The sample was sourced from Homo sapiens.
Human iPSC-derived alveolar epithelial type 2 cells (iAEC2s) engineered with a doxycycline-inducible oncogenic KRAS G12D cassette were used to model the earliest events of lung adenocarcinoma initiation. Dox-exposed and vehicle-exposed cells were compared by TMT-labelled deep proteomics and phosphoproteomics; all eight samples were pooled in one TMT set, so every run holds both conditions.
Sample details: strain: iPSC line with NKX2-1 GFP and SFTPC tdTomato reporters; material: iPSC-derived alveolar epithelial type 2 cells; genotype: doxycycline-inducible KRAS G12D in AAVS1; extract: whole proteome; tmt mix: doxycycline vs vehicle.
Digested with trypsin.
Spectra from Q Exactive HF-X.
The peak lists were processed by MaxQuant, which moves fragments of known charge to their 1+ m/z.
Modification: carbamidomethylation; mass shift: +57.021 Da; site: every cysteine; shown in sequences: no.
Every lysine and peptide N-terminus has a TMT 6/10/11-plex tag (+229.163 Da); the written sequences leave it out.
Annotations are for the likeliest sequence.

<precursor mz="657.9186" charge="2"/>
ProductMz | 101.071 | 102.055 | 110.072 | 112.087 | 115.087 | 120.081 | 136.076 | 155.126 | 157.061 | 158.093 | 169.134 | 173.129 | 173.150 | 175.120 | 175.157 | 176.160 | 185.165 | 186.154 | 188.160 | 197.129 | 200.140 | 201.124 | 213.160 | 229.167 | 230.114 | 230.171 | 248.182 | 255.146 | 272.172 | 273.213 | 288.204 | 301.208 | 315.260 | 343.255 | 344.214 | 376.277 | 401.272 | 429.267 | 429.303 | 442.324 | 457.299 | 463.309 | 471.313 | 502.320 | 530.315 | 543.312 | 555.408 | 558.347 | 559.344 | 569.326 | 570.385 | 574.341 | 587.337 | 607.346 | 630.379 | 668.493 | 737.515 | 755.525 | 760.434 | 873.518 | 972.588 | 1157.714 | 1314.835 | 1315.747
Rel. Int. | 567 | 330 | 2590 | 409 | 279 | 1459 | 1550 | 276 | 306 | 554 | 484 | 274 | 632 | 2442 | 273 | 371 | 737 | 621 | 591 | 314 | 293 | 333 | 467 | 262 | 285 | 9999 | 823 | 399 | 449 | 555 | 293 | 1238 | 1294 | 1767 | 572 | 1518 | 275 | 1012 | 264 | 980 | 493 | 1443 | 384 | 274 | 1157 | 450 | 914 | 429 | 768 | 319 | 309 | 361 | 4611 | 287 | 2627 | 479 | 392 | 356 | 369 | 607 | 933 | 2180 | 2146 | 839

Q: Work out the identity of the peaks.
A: {"y(1)": 175.120, "y(2)": 288.204, "y(7)": 760.434, "y(8)": 873.518, "y(9)": 972.588, "b(1)": 343.255, "b(2)": 442.324, "b(3)": 555.408, "b(4)": 668.493, "b(5)": 755.525, "y(1)-NH3": 158.093, "b(5)-H2O": 737.515, "a(1)": 315.260, "precursor": 1314.835, "R-NH3 immonium": 112.087, "whole tag": 230.171}

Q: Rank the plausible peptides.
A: IVLLSANSIR
Assignment confidence: 0.99

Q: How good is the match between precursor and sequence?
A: Using the theoretical m/z of 657.9190, one obtains an error of -0.6 ppm.

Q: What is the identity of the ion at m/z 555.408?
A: The ion b(3) accounts for m/z 555.408: the first 3 residues (IVL), charge 1+.

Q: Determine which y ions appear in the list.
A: y1, y2, y7, y8 and y9.